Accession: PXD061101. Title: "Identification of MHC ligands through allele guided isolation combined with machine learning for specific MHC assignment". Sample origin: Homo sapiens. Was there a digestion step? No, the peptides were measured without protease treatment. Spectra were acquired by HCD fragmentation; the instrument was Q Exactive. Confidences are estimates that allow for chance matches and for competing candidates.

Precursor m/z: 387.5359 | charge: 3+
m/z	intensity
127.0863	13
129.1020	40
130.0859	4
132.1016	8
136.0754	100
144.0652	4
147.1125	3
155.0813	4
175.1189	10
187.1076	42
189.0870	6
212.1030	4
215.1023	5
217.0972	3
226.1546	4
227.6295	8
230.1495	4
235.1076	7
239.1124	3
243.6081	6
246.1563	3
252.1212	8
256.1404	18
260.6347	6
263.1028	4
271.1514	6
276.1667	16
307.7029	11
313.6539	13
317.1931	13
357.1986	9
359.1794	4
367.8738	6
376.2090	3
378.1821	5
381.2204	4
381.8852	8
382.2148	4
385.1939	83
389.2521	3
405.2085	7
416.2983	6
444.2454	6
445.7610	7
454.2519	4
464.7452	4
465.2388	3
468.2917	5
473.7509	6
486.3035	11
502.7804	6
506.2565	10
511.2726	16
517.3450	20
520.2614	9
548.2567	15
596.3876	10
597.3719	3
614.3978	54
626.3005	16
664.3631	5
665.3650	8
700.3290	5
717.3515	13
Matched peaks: y1 (175.1189) | y2 (276.1667) | y3 (405.2085) | y4 (506.2565) | y6 (717.3515) | y6++ (359.1794) | y8++ (473.7509) | b2 (215.1023) | b4 (444.2454) | b5++ (271.1514) | y6-NH3 (700.3290) | y8-H2O++ (464.7452) | y8-NH3++ (465.2388) | a2 (187.1076)
Best candidate: DVKTPNTETR
Est. probability: 99%
PTMs: none | Elemental formula: C47H81N15O19 | Error: +2.2 ppm | Bond coverage: 7 of 9 | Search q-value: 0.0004 | Species: Homo sapiens | Observed mass: 1159.586 Da | Order not fixed by the main ion series: D1-V2, K3-T4
Another precursor seems to contribute: RNNYPTIRK (3+, m/z 387.89): y1 (147.1125) | b3 (385.1939) | y3 (416.2983) | y4 (517.3450) | b4 (548.2567) | y5 (614.3978)